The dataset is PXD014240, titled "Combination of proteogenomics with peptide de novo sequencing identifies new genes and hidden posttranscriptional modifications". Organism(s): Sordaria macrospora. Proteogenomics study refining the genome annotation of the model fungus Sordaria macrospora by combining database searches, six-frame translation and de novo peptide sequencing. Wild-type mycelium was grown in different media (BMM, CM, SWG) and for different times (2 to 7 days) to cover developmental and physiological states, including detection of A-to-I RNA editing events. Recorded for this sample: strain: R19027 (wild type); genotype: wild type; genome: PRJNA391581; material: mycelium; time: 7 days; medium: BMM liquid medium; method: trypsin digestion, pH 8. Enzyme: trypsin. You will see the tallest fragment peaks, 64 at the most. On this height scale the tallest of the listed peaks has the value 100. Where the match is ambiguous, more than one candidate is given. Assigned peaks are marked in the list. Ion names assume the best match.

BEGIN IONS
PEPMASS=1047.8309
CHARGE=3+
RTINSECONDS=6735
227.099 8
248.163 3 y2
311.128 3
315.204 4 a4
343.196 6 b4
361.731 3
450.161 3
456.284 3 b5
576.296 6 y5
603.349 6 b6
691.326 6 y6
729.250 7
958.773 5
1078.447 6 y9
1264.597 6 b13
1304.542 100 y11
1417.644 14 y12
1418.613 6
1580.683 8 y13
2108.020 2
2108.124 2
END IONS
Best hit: ASAILFAMEGADSLIAYLPEEEEDAQETK [probable]
Mods: none | Elemental formula: C137H213N31O51S | Theoretical neutral mass: 3140.4747 Da | Precursor error: -1.2 ppm | Species: Sordaria macrospora | Precursor neutral mass: 3140.471 Da